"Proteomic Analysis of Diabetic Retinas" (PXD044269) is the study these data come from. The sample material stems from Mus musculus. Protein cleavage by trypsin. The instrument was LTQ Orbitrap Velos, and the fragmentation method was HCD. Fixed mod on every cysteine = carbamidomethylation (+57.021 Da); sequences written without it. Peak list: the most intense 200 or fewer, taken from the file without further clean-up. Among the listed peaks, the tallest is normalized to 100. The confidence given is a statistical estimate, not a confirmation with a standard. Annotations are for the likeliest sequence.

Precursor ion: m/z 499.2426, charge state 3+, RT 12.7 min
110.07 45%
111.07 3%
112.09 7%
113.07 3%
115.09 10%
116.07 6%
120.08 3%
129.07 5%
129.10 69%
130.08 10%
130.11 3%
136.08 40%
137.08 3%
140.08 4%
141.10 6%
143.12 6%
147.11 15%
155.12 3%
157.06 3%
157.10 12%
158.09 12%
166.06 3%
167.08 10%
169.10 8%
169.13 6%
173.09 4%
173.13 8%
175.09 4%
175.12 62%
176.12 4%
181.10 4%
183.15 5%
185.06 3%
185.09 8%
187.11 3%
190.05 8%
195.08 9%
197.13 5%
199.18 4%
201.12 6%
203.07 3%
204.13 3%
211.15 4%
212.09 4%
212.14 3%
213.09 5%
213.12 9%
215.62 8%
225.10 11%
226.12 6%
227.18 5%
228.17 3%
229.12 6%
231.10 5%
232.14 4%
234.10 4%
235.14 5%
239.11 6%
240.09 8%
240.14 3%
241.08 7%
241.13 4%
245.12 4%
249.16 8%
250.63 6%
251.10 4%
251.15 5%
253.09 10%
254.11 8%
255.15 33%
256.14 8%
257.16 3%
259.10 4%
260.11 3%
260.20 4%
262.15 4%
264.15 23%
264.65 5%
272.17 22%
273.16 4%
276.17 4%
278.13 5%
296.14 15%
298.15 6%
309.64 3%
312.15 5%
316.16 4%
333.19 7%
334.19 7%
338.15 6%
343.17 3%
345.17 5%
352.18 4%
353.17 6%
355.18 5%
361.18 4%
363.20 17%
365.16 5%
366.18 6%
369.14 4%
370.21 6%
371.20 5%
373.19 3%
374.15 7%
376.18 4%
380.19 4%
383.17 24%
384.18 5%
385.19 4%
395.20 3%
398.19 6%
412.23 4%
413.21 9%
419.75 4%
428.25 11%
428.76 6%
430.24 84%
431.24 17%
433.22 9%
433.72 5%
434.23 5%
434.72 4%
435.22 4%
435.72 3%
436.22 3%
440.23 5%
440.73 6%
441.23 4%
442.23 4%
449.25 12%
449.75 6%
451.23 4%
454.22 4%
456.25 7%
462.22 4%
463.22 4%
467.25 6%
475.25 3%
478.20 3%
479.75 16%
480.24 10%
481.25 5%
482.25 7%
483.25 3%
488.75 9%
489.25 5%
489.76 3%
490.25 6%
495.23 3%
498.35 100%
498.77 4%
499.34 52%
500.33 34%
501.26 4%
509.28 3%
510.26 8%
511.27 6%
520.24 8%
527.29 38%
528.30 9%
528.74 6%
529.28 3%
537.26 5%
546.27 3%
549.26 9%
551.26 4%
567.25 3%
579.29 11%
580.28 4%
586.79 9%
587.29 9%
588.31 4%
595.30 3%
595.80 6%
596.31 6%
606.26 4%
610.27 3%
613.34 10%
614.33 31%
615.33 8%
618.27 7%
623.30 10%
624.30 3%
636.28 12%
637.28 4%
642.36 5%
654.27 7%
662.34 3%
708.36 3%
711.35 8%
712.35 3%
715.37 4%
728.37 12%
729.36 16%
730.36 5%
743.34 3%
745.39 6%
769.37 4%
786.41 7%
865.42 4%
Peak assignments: {"110.07": "imm H", "111.07": "imm H iso1", "112.09": "imm R-NH3", "158.09": "y1-NH3", "175.12": "y1", "176.12": "y1 iso1", "215.62": "y4²⁺", "245.12": "y2-NH3", "255.15": "y5-H2O²⁺", "262.15": "y2", "264.15": "y5²⁺", "264.65": "y5²⁺ iso1", "278.13": "b3-H2O", "296.14": "b3", "316.16": "y3-NH3", "333.19": "y3", "365.16": "b4-H2O", "383.17": "b4", "412.23": "y4-H2O", "413.21": "y4-NH3", "430.24": "y4", "431.24": "y4 iso1", "509.28": "y5-H2O", "510.26": "y5-NH3", "511.27": "y5-NH3 iso1", "527.29": "y5", "528.30": "y5 iso1", "567.25": "b6", "614.33": "y6", "615.33": "y6 iso1", "636.28": "b7-H2O", "637.28": "b7-H2O iso1", "711.35": "y7-H2O", "712.35": "y7-H2O iso1"}
Call: GTHSPSSLDSPPASR - 99%
Modified residues: none; Calculated monoisotopic mass: 1494.7063 Da; Precursor mass error: -0.2 ppm; Protein match: Phakinin (Bfsp2, Q6NVD9); Protein's organism: Mus musculus; Residues whose order the peaks leave open: G1-H3, P5-S6, S7-D9